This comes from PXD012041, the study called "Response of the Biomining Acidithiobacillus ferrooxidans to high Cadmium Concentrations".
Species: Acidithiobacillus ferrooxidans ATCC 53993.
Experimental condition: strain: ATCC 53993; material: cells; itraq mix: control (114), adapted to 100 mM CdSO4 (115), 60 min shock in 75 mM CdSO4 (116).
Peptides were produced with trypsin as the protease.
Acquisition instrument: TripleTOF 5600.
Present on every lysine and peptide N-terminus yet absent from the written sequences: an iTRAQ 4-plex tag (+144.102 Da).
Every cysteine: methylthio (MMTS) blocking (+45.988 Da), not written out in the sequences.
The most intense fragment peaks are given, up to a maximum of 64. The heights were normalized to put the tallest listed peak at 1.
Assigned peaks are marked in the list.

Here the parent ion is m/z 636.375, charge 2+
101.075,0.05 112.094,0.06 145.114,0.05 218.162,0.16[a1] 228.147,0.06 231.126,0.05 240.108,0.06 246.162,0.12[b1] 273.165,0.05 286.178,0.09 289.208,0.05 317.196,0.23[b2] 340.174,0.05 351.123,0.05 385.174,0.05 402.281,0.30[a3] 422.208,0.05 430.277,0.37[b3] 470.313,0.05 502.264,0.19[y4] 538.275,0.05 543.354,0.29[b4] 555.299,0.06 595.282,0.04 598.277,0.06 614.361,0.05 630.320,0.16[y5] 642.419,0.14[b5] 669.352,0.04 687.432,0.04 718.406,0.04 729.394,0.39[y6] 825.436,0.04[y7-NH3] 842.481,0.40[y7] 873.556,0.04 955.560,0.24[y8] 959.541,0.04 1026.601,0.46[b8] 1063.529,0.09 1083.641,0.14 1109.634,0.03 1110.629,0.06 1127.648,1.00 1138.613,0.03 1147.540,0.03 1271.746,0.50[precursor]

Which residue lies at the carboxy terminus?
R (arginine).

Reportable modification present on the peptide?
Negative.

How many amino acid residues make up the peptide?
It contains 10 residues.

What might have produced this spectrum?
TALLVQQQAR, secure

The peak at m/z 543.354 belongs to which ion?
The identity of the m/z 543.354 peak is b4: the first 4 residues (TALL), charge 1+.

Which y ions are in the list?
y4, y5, y6, y7 and y8.